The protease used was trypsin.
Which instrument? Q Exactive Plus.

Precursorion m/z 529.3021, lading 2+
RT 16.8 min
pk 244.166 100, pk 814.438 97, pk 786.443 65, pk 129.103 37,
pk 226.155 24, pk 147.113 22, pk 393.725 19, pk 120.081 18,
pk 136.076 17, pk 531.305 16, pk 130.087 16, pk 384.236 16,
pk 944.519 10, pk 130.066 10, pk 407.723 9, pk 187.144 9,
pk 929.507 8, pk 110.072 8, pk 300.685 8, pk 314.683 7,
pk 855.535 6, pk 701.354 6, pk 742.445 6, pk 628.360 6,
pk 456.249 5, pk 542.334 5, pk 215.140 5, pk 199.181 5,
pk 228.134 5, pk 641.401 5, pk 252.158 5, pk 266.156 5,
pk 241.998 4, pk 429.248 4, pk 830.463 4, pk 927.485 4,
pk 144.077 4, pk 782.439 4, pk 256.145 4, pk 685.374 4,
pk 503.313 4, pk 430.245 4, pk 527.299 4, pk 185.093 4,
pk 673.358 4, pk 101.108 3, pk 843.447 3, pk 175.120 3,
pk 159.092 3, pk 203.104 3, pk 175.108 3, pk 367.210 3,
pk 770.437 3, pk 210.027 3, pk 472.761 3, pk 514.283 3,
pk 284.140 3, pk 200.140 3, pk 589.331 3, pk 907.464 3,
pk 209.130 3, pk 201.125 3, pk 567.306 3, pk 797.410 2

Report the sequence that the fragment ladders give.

The precursor has m/z 529.3021 and charge 2+, which gives a neutral mass of 1056.590 Da.

y ladder (C-terminus first), start = water + proton (19.018):
y1 147.113: +128.095 = K
y2 244.166: +97.053 = P
y3 430.245: +186.079 = W
y4 527.299: +97.054 = P
y6 830.463: +303.164 = perhaps F + R (order unknown)
y7 944.519: +114.056 = N
Subtract the last y ion from the whole peptide (MH+): 113.08 = L/I

b series, read from the N-terminus, beginning at a proton (1.007):
b2 228.134: +227.127 = perhaps A + R, or L/I + N, or Q + V (order unknown)
b3 384.236: +156.102 = R
b4 531.305: +147.069 = F
b5 628.360: +97.055 = P
b6 814.438: +186.078 = W
Remaining mass between the last b ion and MH+ - H2O: 225.15 = perhaps K + P (order unknown)

The peptide INRFPWPK is the match, with a theoretical mass of 1056.587 Da. The ladders do not distinguish L from I.

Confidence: 99%
Fragment ions: y1 (147.113) | y2 (244.166) | y3 (430.245) | y4 (527.299) | y6 (830.463) | y7 (944.519) | y7(2+) (472.761) | b2 (228.134) | b3 (384.236) | b4 (531.305) | b4(2+) (266.156) | b5 (628.360) | b5(2+) (314.683) | b6 (814.438) | b6(2+) (407.723) | b7(2+) (456.249) | y1-H2O (129.103) | y1-NH3 (130.087) | y2-H2O (226.155) | y7-NH3 (927.485) | b3-NH3 (367.210) | b4-NH3 (514.283) | b6-NH3 (797.410) | a2 (200.140) | a4 (503.313) | a6 (786.443) | int(PW-CO) (256.145) | int(PW) (284.140) | immonium K (101.108) | immonium F (120.081) | immonium W (159.092)